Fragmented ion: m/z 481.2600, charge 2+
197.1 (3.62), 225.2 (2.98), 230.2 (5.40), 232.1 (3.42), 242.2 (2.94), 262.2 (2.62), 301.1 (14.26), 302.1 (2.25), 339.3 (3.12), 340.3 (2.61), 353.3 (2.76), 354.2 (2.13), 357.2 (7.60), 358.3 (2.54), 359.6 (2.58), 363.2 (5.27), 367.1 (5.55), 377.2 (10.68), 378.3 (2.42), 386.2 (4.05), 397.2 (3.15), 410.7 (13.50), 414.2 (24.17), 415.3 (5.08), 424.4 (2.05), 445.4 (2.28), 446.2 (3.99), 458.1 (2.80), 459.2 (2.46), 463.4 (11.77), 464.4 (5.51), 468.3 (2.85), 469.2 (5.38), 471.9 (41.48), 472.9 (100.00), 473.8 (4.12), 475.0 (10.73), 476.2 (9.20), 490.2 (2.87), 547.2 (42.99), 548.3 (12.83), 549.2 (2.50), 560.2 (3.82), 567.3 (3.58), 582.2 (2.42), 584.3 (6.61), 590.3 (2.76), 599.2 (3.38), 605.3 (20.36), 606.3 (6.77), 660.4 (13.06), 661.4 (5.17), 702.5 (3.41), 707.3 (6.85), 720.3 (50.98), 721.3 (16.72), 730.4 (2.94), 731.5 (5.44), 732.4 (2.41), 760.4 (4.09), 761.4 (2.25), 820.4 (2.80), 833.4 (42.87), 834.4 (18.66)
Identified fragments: 225.2 = b2-NH3, 232.1 = y2, 242.2 = b2, 357.2 = b3, 358.3 = b3 13C, 363.2 = y3, 468.3 = b4-H2O, 469.2 = b4-NH3, 471.9 = p-H2O(2+), 476.2 = y4, 582.2 = b5-NH3, 605.3 = y5, 606.3 = y5 13C, 720.3 = y6, 721.3 = y6 13C, 730.4 = b6, 833.4 = y7, 834.4 = y7 13C
Possible identities: {"KLDELMGR": "confident"}
PTMs: none
Precursor error: -0.8 ppm
Backbone bonds with an ion: 6 of 7
Neutral mass: 960.505 Da
Order not fixed by the main ion series: G7-R8

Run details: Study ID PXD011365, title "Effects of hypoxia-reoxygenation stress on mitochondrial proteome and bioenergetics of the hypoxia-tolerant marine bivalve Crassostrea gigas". The sample was sourced from Magallana gigas. Recorded for this sample: material: gill mitochondria; extract: phosphoprotein-enriched mitochondrial proteins. Proteolysis was carried out with trypsin. Expect fragment mass errors of up to 0.5 m/z.